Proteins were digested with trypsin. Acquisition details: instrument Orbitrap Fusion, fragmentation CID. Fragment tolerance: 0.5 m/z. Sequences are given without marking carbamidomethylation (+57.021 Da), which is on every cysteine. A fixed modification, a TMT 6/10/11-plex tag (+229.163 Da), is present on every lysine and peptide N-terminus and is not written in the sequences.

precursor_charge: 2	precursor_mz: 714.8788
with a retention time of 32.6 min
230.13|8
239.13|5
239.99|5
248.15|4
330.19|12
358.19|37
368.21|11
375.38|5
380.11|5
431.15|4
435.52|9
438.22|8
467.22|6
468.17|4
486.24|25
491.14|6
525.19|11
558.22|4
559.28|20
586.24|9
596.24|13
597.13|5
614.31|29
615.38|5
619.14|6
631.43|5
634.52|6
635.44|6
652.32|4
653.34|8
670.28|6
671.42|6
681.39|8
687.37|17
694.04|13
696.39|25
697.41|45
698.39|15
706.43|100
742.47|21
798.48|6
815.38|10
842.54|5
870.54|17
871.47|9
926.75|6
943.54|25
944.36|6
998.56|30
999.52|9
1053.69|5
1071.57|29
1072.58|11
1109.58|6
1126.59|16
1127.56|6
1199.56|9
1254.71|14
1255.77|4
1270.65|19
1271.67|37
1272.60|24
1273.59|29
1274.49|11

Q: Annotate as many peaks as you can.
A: [(431.15, "y3"), (559.28, "y4"), (687.37, "y5"), (815.38, "y6"), (943.54, "y7"), (1071.57, "y8"), (358.19, "b1"), (486.24, "b2"), (614.31, "b3"), (742.47, "b4"), (870.54, "b5"), (998.56, "b6"), (1126.59, "b7"), (1254.71, "b8"), (670.28, "y5-17"), (798.48, "y6-17"), (596.24, "b3-18"), (1109.58, "b7-17"), (330.19, "a1"), (586.24, "a3"), (842.54, "a5"), (597.13, "b3-18 13C"), (615.38, "b3 13C"), (871.47, "b5 13C"), (944.36, "y7 13C"), (999.52, "b6 13C"), (1072.58, "y8 13C"), (1127.56, "b7 13C"), (1255.77, "b8 13C")]

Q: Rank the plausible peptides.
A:
  QQQQQQQQR - 99%

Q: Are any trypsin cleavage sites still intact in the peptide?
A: No missed sites.

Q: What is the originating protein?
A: AT-rich interactive domain-containing protein 1A (ARID1A, O14497), residues 1327 to 1335; the same sequence is also encoded elsewhere (other genes: 7).

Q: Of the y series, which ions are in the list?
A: y3, y4, y5, y6, y7 and y8.